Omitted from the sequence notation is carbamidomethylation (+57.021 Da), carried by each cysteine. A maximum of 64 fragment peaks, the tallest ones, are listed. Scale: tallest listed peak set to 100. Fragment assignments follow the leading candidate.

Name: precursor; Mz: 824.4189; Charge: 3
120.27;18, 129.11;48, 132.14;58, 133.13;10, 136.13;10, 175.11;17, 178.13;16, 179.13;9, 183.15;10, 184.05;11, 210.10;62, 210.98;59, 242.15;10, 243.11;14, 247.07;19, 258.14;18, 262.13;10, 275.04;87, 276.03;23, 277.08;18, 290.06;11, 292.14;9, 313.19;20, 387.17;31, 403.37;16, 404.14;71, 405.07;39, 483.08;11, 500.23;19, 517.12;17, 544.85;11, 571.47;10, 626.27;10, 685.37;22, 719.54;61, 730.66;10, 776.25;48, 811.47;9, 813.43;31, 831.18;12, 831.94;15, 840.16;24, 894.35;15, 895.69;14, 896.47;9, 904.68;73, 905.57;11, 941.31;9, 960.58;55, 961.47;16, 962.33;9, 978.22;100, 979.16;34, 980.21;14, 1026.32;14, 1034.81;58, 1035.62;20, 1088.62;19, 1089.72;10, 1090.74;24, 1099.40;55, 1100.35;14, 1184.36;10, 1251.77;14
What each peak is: 175.11 = y1; 685.37 = y6; 719.54 = y13++; 811.47 = y15++; 840.16 = y16++; 904.68 = y17++; 1034.81 = y19++; 404.14 = b3; 894.35 = b16++; 258.14 = b2-H2O; 387.17 = b3-NH3; 776.25 = b6-NH3; 120.27 = Imm-F
Top hit: DCQFLEGSPAM[Oxidation]LPVQPAKLTPR
Estimated probability: 0.90
Other possibilities: none
Mods: oxidation on M11 | Formula: C108H175N29O33S2 | Mass error: +0.0 ppm | Explained intensity: 28% | Source protein: Postmeiotic segregation increased 2-like protein 5 (PMS2P5, A8MQ11) | Taxon: Homo sapiens | Observed mass: 2470.235 Da | Order not shown by the fragments: D1-Q3, F4-L5, S8-P9, A10-P16, A17-P21

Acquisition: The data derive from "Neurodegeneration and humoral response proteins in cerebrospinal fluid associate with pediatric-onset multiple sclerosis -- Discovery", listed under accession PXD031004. Origin (species): Homo sapiens. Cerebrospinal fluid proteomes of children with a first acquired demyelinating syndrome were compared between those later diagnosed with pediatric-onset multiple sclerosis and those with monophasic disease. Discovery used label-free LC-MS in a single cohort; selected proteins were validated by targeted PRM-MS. Protein cleavage by trypsin. Which instrument? Orbitrap Fusion. The fragment scans are low resolution (about ±0.5 m/z).